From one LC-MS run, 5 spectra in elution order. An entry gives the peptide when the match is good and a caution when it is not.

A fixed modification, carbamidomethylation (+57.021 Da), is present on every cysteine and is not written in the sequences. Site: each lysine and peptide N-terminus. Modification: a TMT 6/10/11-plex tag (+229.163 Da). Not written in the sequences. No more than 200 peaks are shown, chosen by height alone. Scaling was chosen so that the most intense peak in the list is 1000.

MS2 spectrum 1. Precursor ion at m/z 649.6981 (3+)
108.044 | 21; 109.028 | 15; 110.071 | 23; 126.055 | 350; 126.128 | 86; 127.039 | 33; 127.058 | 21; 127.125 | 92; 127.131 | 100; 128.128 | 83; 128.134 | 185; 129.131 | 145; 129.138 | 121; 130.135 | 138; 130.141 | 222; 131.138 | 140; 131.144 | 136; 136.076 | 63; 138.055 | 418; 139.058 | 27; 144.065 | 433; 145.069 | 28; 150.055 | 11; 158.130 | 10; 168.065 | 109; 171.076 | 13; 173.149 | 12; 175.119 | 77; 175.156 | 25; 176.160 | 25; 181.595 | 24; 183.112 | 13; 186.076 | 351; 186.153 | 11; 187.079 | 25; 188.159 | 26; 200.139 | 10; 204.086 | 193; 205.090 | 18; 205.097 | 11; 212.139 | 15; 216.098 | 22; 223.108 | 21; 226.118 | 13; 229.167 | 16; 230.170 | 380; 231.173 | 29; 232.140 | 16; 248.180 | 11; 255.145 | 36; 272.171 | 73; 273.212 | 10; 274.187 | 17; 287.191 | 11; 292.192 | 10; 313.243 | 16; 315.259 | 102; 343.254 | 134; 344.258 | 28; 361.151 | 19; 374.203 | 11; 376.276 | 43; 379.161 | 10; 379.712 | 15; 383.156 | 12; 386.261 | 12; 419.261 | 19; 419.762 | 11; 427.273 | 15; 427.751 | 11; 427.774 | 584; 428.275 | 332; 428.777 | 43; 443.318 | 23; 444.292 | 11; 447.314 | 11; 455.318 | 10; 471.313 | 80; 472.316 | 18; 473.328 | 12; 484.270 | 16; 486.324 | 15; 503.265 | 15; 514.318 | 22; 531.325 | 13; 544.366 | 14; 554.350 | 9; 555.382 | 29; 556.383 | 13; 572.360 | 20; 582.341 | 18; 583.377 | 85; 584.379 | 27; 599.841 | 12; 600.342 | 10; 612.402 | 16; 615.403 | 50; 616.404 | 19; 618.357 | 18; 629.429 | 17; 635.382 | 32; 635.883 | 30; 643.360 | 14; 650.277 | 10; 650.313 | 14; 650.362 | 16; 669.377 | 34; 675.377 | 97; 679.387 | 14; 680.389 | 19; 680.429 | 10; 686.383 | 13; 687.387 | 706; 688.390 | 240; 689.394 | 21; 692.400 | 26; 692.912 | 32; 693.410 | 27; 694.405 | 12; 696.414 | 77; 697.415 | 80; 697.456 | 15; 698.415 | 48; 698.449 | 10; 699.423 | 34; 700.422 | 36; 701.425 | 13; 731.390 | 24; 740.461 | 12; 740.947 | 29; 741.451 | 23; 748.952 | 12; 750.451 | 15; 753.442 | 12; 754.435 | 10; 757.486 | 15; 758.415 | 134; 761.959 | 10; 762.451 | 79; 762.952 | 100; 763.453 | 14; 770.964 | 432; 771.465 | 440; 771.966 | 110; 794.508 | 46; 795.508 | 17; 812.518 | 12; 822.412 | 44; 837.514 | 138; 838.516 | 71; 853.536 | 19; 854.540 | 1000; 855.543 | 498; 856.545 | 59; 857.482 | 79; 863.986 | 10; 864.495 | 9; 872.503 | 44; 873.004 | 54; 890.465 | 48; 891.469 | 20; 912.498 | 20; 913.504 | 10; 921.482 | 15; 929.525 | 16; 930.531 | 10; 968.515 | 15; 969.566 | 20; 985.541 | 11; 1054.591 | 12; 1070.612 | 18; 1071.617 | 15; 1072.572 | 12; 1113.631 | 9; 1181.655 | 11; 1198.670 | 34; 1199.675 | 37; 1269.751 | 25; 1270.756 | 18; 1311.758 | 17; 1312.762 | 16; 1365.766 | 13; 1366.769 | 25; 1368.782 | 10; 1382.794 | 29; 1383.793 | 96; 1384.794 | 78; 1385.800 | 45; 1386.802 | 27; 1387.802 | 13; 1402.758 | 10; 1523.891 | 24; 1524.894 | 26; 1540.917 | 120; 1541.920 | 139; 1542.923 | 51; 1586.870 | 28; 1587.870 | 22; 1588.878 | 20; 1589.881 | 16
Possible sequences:
  IQT(+406.16)DPQKPR [very likely]
Bond coverage: 8 of 8
Measured neutral mass: 1946.072 Da
Labelled peaks: 126.128: tag reporter | 127.125: tag reporter | 127.131: tag reporter | 128.128: tag reporter | 128.134: tag reporter | 129.131: tag reporter | 129.138: tag reporter | 130.135: tag reporter | 130.141: tag reporter | 131.138: tag reporter | 131.144: tag reporter | 138.055: HexNAc fragment | 139.058: HexNAc fragment isotope | 144.065: HexNAc fragment | 145.069: HexNAc fragment isotope | 168.065: HexNAc-2H2O | 175.119: y1 | 186.076: HexNAc-H2O | 187.079: HexNAc-H2O isotope | 204.086: HexNAc | 205.090: HexNAc isotope | 226.118: internal PQ | 230.170: whole tag | 231.173: whole tag isotope | 255.145: y2-NH3 | 272.171: y2 | 315.259: a1 | 343.254: b1 | 344.258: b1 isotope | 419.261: y5-NH3++ | 419.762: y5-NH3++ isotope | 427.774: y5++ | 428.275: y5++ isotope | 428.777: y5++ 2nd isotope | 443.318: a2 | 455.318: internal KP | 471.313: b2 | 472.316: b2 isotope | 486.324: internal QK | 544.366: a3 | 572.360: b3 | 583.377: internal PQK | 584.379: internal PQK isotope | 612.402: y3-NH3 | 629.429: y3 | 635.382: b7++ | 635.883: b7++ isotope | 669.377: b4-H2O | 680.429: internal PQKP | 687.387: b4 | 688.390: b4 isotope | 689.394: b4 2nd isotope | 757.486: y4 | 770.964: Y0++ | 771.465: Y0++ isotope | 771.966: Y0++ 2nd isotope | 837.514: y5-NH3 | 838.516: y5-NH3 isotope | 854.540: y5 | 855.543: y5 isotope | 856.545: y5 2nd isotope | 872.503: Y1++ | 873.004: Y1++ isotope | 912.498: b6 | 913.504: b6 isotope | 969.566: y6 | 1070.612: y7 | 1071.617: y7 isotope | 1198.670: y8 | 1199.675: y8 isotope | 1269.751: b7 | 1270.756: b7 isotope | 1540.917: Y0 | 1541.920: Y0 isotope | 1542.923: Y0 2nd isotope

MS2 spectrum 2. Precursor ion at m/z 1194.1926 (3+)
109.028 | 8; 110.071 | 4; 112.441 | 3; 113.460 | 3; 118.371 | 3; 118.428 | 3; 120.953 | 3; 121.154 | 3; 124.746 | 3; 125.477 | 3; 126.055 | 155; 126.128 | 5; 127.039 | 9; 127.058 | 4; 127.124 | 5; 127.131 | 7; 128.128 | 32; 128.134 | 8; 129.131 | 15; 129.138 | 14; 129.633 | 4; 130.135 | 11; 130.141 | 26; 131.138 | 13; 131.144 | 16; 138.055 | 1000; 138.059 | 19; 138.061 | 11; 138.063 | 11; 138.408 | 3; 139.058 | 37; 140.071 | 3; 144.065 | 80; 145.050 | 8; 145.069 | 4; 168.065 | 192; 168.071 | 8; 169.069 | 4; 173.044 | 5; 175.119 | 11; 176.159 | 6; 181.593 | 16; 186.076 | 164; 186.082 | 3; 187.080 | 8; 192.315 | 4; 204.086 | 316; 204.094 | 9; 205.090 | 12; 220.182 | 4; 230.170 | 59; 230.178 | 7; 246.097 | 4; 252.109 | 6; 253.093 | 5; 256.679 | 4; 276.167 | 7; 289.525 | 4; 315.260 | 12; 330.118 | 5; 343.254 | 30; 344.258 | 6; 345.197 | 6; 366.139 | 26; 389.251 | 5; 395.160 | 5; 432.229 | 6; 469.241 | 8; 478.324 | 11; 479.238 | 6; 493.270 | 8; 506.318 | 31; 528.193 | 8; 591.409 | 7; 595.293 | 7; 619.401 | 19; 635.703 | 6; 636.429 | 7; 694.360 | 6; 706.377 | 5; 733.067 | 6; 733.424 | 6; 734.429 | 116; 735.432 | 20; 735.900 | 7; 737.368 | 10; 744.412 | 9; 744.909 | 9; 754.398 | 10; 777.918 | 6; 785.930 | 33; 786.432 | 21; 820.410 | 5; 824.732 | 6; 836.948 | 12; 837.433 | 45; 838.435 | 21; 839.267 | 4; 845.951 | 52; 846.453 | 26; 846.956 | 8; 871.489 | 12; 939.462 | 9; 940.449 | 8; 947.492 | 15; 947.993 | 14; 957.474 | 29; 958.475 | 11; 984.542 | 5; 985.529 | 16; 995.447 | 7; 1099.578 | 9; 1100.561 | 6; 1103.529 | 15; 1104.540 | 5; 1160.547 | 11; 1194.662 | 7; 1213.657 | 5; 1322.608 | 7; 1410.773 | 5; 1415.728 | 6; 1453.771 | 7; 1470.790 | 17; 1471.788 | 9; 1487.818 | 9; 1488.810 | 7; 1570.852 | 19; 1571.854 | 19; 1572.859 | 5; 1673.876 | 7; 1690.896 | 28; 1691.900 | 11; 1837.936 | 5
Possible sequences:
  LYLDHNNLTR with an N-glycan of about 2093 Da, composition not settled [very likely]
Measured neutral mass: 3579.556 Da
Labelled peaks: 126.128: tag reporter | 127.124: tag reporter | 127.131: tag reporter | 128.128: tag reporter | 128.134: tag reporter | 129.131: tag reporter | 129.138: tag reporter | 130.135: tag reporter | 130.141: tag reporter | 131.138: tag reporter | 131.144: tag reporter | 138.055: HexNAc fragment | 144.065: HexNAc fragment | 145.069: HexNAc fragment isotope | 168.065: HexNAc-2H2O | 169.069: HexNAc-2H2O isotope | 175.119: y1 | 186.076: HexNAc-H2O | 187.080: HexNAc-H2O isotope | 204.086: HexNAc | 205.090: HexNAc isotope | 230.170: whole tag | 252.109: internal HN | 253.093: internal DH | 315.260: a1 | 343.254: b1 | 344.258: b1 isotope | 366.139: HexHexNAc | 478.324: a2 | 479.238: internal HNNL | 506.318: b2 | 619.401: b3 | 734.429: b4 | 735.432: b4 isotope | 737.368: y6-NH3 | 754.398: y6 | 845.951: Y1++ | 846.453: Y1++ isotope | 846.956: Y1++ 2nd isotope | 871.489: b5 | 947.492: Y2++ | 947.993: Y2++ isotope | 985.529: b6 | 1690.896: Y1 | 1691.900: Y1 isotope

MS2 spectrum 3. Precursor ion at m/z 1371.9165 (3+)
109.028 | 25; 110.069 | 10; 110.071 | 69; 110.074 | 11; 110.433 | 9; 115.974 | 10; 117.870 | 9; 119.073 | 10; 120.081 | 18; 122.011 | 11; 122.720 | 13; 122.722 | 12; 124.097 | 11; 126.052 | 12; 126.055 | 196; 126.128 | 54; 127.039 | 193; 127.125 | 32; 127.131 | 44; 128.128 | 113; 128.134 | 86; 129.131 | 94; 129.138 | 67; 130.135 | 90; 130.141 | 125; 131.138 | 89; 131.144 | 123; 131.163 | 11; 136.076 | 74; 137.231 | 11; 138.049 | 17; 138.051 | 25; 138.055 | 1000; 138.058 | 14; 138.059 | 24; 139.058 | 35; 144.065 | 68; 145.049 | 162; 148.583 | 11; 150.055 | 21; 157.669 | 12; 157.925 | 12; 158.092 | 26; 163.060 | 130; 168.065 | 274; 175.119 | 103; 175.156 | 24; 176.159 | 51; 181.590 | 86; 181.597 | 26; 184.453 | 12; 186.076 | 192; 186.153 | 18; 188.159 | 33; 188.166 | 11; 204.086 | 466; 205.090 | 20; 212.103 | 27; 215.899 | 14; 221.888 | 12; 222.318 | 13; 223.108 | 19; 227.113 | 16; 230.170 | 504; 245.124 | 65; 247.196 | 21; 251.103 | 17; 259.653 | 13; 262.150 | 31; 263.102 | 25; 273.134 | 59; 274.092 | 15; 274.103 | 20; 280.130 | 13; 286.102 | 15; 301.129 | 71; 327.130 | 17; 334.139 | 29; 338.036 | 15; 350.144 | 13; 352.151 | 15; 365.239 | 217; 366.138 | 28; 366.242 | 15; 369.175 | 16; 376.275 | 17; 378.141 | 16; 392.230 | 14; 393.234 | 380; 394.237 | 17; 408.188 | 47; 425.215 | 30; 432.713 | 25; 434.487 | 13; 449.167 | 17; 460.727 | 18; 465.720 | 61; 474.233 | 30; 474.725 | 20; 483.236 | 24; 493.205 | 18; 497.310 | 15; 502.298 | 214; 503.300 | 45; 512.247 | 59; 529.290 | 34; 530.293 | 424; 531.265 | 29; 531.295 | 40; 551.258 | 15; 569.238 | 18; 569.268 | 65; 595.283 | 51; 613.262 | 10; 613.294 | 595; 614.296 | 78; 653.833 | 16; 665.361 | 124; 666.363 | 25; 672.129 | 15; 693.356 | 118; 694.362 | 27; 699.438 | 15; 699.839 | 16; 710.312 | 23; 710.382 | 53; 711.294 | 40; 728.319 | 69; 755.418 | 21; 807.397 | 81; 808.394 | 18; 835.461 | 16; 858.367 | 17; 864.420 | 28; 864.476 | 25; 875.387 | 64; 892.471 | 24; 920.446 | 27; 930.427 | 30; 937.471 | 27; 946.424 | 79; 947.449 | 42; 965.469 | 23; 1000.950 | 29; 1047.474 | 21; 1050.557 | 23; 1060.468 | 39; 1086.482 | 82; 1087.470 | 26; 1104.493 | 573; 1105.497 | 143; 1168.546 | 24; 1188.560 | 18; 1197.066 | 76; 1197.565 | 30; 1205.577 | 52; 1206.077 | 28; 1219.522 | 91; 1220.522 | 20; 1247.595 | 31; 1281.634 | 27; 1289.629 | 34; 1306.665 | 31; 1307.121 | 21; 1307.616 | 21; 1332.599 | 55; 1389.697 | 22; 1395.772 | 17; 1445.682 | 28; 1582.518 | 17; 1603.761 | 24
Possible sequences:
  YHYN(+1702.58)GTLLDGTAFDTSYSR at M+1 [very likely]
Bond coverage: 18 of 18
Measured neutral mass: 4112.728 Da (M+1 peak)
Labelled peaks: 110.071: imm(H) | 120.081: imm(F) | 126.128: tag reporter | 127.125: tag reporter | 127.131: tag reporter | 128.128: tag reporter | 128.134: tag reporter | 129.131: tag reporter | 129.138: tag reporter | 130.135: tag reporter | 130.141: tag reporter | 131.138: tag reporter | 131.144: tag reporter | 136.076: imm(Y) | 138.055: HexNAc fragment | 139.058: HexNAc fragment isotope | 144.065: HexNAc fragment | 158.092: y1-NH3 | 168.065: HexNAc-2H2O | 175.119: y1 | 186.076: HexNAc-H2O | 204.086: HexNAc | 205.090: HexNAc isotope | 223.108: internal SY-CO | 230.170: whole tag | 245.124: y2-NH3 | 251.103: internal SY | 262.150: y2 | 263.102: internal FD | 273.134: internal HY-CO | 274.103: internal DGT | 301.129: internal HY | 334.139: internal AFD | 352.151: internal TSY | 365.239: a1 | 366.138: HexHexNAc | 366.242: a1 isotope | 393.234: b1 | 394.237: b1 isotope | 408.188: y3-NH3 | 425.215: y3 | 432.713: b5++ | 474.233: b6-H2O++ | 474.725: b6-NH3++ | 483.236: b6++ | 502.298: a2 | 503.300: a2 isotope | 512.247: y4 | 530.293: b2 | 531.265: b7-NH3++ | 531.295: b2 isotope | 595.283: y5-H2O | 613.294: y5 | 614.296: y5 isotope | 665.361: a3 | 666.363: a3 isotope | 693.356: b3 | 694.362: b3 isotope | 710.312: y6-H2O | 711.294: y6-NH3 | 728.319: y6 | 807.397: b4 | 808.394: b4 isotope | 858.367: y7-NH3 | 864.420: b5 | 875.387: y7 | 937.471: a6 | 946.424: y8 | 947.449: b6-H2O | 965.469: b6 | 1000.950: y18-NH3++ | 1047.474: y9 | 1086.482: y10-H2O | 1087.470: y10-NH3 | 1104.493: y10 | 1105.497: y10 isotope | 1205.577: Y0++ | 1206.077: Y0++ isotope | 1219.522: y11 | 1220.522: y11 isotope | 1289.629: b9-NH3 | 1306.665: b9 | 1307.121: Y1++ | 1307.616: Y1++ isotope | 1332.599: y12 | 1445.682: y13 | 1603.761: y15

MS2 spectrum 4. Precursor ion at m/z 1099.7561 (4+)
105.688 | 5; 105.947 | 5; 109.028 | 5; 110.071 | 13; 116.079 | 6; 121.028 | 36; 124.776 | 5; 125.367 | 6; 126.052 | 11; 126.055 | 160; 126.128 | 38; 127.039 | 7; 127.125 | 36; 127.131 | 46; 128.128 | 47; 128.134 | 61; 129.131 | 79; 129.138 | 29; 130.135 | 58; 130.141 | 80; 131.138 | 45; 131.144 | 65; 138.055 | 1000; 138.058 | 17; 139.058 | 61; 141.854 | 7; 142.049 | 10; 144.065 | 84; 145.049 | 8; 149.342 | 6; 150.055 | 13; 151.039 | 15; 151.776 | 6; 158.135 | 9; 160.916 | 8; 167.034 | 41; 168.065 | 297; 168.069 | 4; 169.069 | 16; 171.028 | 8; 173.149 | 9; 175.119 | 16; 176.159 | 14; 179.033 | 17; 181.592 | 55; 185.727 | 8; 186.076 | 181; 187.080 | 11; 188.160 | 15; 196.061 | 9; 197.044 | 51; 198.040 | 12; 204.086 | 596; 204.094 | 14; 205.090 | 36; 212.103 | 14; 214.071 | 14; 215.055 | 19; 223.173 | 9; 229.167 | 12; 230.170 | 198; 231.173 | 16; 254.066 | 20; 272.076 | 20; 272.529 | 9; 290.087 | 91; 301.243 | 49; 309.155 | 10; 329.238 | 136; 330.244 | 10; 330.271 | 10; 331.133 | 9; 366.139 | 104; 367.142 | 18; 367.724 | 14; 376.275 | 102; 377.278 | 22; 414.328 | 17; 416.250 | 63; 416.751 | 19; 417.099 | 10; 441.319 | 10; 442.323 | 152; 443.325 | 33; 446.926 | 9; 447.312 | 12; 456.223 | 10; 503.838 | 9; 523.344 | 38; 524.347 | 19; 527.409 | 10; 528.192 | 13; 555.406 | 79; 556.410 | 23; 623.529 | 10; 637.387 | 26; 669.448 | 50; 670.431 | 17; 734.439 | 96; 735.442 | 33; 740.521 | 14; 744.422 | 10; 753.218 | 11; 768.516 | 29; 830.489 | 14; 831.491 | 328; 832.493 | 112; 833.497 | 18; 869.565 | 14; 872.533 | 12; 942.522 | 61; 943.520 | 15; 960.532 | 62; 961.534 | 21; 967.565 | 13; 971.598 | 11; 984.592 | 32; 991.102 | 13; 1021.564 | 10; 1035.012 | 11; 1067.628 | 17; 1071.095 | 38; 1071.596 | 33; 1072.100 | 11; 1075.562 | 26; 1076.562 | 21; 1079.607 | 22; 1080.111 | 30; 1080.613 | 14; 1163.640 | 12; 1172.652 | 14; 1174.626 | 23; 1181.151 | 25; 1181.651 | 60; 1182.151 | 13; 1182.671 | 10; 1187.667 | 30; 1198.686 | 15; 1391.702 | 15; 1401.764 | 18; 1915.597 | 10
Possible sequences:
  VIINVTDVDEPPNFK plus an N-glycan near 2238 Da; its composition is open [very likely]
Measured neutral mass: 4394.995 Da
Labelled peaks: 126.128: tag reporter | 127.125: tag reporter | 127.131: tag reporter | 128.128: tag reporter | 128.134: tag reporter | 129.131: tag reporter | 129.138: tag reporter | 130.135: tag reporter | 130.141: tag reporter | 131.138: tag reporter | 131.144: tag reporter | 138.055: HexNAc fragment | 139.058: HexNAc fragment isotope | 144.065: HexNAc fragment | 168.065: HexNAc-2H2O | 169.069: HexNAc-2H2O isotope | 186.076: HexNAc-H2O | 187.080: HexNAc-H2O isotope | 204.086: HexNAc | 205.090: HexNAc isotope | 212.103: internal PN | 230.170: whole tag | 231.173: whole tag isotope | 301.243: a1 | 309.155: internal PPN | 329.238: b1 | 330.244: b1 isotope | 366.139: HexHexNAc | 367.142: HexHexNAc isotope | 367.724: y4++ | 376.275: y1 | 377.278: y1 isotope | 414.328: a2 | 416.250: y5++ | 416.751: y5++ isotope | 442.323: b2 | 443.325: b2 isotope | 456.223: internal PPNF | 523.344: y2 | 524.347: y2 isotope | 528.192: Hex2HexNAc | 555.406: b3 | 556.410: b3 isotope | 637.387: y3 | 669.448: b4 | 734.439: y4 | 735.442: y4 isotope | 740.521: a5 | 768.516: b5 | 831.491: y5 | 832.493: y5 isotope | 833.497: y5 2nd isotope | 869.565: b6 | 942.522: y6-H2O | 943.520: y6-H2O isotope | 960.532: y6 | 961.534: y6 isotope | 967.565: b7-NH3 | 984.592: b7 | 1075.562: y7 | 1076.562: y7 isotope | 1079.607: Y0++ | 1080.111: Y0++ isotope | 1080.613: Y0++ 2nd isotope | 1174.626: y8 | 1181.151: Y1++ | 1181.651: b9-NH3 | 1198.686: b9

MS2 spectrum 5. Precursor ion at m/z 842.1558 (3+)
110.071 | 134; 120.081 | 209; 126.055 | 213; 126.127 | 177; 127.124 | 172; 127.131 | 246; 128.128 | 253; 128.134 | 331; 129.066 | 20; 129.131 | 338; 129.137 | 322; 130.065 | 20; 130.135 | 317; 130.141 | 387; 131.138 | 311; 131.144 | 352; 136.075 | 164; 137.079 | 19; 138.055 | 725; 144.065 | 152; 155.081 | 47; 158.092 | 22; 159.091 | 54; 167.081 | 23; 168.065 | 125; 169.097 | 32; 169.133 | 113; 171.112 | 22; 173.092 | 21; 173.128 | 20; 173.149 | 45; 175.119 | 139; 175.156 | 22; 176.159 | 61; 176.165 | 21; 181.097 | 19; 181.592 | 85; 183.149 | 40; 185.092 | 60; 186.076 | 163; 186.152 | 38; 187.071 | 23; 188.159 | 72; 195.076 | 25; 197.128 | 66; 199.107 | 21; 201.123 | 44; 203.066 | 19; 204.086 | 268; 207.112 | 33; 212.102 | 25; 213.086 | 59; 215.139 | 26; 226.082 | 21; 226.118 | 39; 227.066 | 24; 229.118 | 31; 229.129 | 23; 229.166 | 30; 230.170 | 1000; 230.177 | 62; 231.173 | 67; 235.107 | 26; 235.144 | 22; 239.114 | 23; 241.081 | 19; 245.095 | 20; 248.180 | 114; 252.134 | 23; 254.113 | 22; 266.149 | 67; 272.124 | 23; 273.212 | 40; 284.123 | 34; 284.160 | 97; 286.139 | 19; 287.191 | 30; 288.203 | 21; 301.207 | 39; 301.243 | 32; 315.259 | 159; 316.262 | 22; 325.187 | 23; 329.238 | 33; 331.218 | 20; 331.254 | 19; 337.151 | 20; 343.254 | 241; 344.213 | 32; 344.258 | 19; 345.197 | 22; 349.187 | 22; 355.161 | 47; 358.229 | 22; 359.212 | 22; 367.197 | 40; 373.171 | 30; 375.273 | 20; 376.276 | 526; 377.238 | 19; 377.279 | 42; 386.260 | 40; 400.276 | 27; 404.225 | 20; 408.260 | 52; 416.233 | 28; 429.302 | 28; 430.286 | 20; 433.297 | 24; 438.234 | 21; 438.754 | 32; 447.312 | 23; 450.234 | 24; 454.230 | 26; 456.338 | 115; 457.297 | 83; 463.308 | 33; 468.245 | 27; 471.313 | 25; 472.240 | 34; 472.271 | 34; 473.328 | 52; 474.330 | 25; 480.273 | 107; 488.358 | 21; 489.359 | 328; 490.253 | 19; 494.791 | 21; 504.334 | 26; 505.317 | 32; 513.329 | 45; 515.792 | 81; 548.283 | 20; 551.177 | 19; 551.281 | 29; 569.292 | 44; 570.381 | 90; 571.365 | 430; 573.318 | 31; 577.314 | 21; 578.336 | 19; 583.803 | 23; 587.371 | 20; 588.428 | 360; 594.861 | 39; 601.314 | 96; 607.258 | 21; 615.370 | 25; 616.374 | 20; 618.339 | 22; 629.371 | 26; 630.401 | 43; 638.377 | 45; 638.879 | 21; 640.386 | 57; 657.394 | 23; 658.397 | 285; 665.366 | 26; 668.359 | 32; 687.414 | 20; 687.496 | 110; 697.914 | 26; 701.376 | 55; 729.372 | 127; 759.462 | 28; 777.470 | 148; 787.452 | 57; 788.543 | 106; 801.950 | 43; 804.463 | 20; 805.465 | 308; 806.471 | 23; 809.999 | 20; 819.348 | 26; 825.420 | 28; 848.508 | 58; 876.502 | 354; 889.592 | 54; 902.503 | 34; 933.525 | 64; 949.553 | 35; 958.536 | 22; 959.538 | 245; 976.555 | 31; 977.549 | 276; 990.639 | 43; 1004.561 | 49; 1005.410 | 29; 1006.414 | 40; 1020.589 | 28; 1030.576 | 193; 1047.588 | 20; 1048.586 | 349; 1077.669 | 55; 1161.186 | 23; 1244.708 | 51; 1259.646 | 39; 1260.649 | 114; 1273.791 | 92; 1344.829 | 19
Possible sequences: no reliable match
Measured neutral mass: 2523.446 Da

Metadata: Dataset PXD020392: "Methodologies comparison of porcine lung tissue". Species of origin: Sus scrofa domesticus. The study compares lung proteomes of control pigs and pigs that breathed hydrogen sulfide, using this as a test case for MS2, SPS-MS3 and real-time-search MS3 acquisition of TMT-labelled peptides. All conditions are pooled in one TMT 11-plex, so each run holds a mix of control and H2S samples and differs only in acquisition method. Lung proteins extracted by boiling in SDS/NP-40 lysis buffer, BCA and in-gel quantitation, TMT 11-plex labelling, peptide fractionation, Orbitrap LC-MS with MS2, SPS-MS3 or RTS-MS3 acquisition. Recorded for this sample: material: lung tissue; tmt mix: control and hydrogen sulfide inhalation lung samples; fraction: fraction 4. Digestion protease: trypsin. Run on Orbitrap Fusion Lumos, fragmented with HCD.